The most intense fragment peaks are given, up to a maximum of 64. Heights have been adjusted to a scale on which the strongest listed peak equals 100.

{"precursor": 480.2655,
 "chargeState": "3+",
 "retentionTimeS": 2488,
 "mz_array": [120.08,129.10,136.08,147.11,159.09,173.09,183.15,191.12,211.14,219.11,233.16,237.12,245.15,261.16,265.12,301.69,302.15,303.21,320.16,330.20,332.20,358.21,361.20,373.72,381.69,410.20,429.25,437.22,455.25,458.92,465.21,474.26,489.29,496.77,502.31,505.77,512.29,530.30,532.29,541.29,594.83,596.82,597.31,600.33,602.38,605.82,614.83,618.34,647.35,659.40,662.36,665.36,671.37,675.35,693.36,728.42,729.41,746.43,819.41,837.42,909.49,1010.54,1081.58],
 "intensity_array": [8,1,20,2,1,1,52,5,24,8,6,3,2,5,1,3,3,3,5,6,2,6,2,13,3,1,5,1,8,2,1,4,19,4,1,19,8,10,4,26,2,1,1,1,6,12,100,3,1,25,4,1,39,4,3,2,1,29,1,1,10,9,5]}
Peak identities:
120.08,immonium F
129.10,y1-H2O
136.08,immonium Y
147.11,y1
159.09,immonium W
173.09,int(AT)
183.15,a2
191.12,int(FA-CO)
211.14,b2
219.11,int(FA)
233.16,int(LF-CO)
237.12,int(TY-CO)
245.15,y3++
261.16,int(LF)
265.12,int(TY)
301.69,y4++
302.15,int(FAT-H2O)
303.21,y2
320.16,int(FAT)
330.20,y5++
332.20,int(LFA)
358.21,b3
361.20,y9+++
373.72,y6++
429.25,b4
455.25,y7++
474.26,precursor-H2O+++
489.29,y3
496.77,y8-H2O++
502.31,a5
505.77,y8++
512.29,b5-H2O
530.30,b5
532.29,y9-H2O++
541.29,y9++
602.38,y4
605.82,y10-H2O++
614.83,y10++
659.40,y5
662.36,y11-H2O++
665.36,a6
671.37,y11++
675.35,b6-H2O
693.36,b6
728.42,y6-H2O
729.41,y6-NH3
746.43,y6
819.41,b8-H2O
837.42,b8
909.49,y7
1010.54,y8
1081.58,y9
Peptide matches: {"PLFATYSGLWRK": "confident"}
Modified residues: none | Theoretical neutral mass: 1437.7769 Da | Precursor neutral mass: 1437.775 Da | Order taken from the database: none

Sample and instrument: Experimental condition: run type: standard. The peptide ions were fragmented by HCD. These are synthetic peptides, not a digest.